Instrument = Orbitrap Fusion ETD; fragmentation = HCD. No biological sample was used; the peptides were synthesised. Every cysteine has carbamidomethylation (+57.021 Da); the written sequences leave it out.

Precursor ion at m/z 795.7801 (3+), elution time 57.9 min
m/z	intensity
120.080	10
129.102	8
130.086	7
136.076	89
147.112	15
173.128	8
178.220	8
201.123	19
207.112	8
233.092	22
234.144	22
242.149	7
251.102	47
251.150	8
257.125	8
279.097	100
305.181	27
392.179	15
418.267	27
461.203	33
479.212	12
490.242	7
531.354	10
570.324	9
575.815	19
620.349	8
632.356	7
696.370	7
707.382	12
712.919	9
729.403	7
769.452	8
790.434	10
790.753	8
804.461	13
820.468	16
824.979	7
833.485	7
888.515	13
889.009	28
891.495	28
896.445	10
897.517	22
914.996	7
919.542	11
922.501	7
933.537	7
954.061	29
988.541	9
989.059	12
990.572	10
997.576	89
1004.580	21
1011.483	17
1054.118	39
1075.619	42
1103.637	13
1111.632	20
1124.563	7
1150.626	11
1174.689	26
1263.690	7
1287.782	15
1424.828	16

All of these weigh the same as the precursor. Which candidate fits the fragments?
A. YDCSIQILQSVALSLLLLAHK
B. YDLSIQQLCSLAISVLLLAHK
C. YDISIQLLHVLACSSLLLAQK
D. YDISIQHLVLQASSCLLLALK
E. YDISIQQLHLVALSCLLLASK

Answer: E, YDISIQQLHLVALSCLLLASK. The counts of b and y ions that match are 4 for A, 13 for B, 10 for C, 13 for D and 23 for E.

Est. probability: 0.99
Identified fragments: y1 = 147.112 | y2 = 234.144 | y3 = 305.181 | y4 = 418.267 | y5 = 531.354 | y7 = 804.461 | y8 = 891.495 | y9 = 1004.580 | y10 = 1075.619 | y11 = 1174.689 | y12 = 1287.782 | y13 = 1424.828 | y13++ = 712.919 | y14++ = 769.452 | y15++ = 833.485 | y16++ = 897.517 | y17++ = 954.061 | y18++ = 997.576 | y19++ = 1054.118 | y20++ = 1111.632 | b2 = 279.097 | b3 = 392.179 | b4 = 479.212 | y1-H2O = 129.102 | y1-NH3 = 130.086 | y4-NH3++ = 201.123 | y15-NH3++ = 824.979 | y16-H2O++ = 888.515 | y16-NH3++ = 889.009 | y18-NH3++ = 989.059 | b4-H2O = 461.203 | a2 = 251.102 | internal-IQ = 242.149 | internal-LH = 251.150 | internal-QQ = 257.125 | immonium Y = 136.076
Apparently also in the isolation window: SPQVFHLLLDLLDAENHQAVK (3+), giving y6 = 696.370 | y8 = 896.445 | b8 = 922.501 | y9 = 1011.483 | y10 = 1124.563 | b10 = 1150.626